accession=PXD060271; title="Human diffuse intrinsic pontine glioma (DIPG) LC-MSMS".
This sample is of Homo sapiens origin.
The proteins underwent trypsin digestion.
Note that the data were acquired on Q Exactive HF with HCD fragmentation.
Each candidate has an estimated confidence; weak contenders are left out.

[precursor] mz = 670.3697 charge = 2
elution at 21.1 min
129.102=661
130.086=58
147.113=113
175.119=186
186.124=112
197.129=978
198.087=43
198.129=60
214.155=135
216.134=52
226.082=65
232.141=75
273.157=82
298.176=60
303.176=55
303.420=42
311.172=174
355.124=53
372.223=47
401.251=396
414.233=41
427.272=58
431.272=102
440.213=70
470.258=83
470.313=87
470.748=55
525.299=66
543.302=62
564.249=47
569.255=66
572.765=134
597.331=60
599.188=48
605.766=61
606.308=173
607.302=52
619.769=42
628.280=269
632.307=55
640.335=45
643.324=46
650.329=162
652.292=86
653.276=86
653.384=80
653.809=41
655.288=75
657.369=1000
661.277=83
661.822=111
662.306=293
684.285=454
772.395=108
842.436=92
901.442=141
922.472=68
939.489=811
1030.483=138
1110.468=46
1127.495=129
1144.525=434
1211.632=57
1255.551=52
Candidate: KSGKPPLQNNEK (secure, 99%)
Mods: none | Formula: C57H98N18O19 | Theoretical neutral mass: 1338.7256 Da | Precursor error: -0.5 ppm | Share of listed intensity explained: 24% | Backbone bonds with an ion: 6 of 11 | Protein: ATP-binding cassette sub-family D member 3 (ABCD3, P28288) | Order not shown by the fragments: P6-E11
What each peak is: y1-H2O (129.102); y1-NH3 (130.086); y1 (147.113); b2 (216.134); b3 (273.157); b4 (401.251); y7 (842.436); y8 (939.489); y11 (1211.632)